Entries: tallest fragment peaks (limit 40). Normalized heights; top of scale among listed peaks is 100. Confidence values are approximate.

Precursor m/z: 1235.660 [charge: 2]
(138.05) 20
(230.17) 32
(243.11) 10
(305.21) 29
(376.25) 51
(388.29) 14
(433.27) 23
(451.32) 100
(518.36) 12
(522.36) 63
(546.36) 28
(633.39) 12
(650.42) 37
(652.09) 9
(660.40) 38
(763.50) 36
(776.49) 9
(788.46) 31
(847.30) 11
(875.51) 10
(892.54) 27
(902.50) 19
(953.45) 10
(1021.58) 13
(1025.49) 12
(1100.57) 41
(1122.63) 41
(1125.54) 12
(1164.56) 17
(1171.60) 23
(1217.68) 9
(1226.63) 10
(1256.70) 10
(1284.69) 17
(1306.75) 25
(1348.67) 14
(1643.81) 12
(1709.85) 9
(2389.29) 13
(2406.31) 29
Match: [TMTpro]-AGLNQNM[Oxidation]DAITEELQAK[TMTpro] [99%]
Molecular formula: C92[13C]14H178N24[15N]4O36S; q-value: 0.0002; Stretches of unproven order: M7-D8, A9-I10
Peak assignments: NQ internal (243.11); cleaved tag (305.21); b1 (376.25); b2 (433.27); y1 (451.32); a3 (518.36); y2 (522.36); b3 (546.36); y3-NH3 (633.39); y3 (650.42); b4 (660.40); y4 (763.50); b5 (788.46); y5-NH3 (875.51); y5 (892.54); b6 (902.50); y6 (1021.58); b8-CH4SO (1100.57); y7 (1122.63); b8 (1164.56); b9-CH4SO (1171.60); b10-CH4SO (1284.69); y9 (1306.75); b13-CH4SO (1643.81)

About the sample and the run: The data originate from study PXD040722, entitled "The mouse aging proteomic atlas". The sample was sourced from Mus musculus. Sample details: strain: C57BL/6J; genotype: wild type; mixed in run: ages 6, 15, 24 and 30 months. The protease used was trypsin. Instrument of acquisition: Orbitrap Fusion Lumos.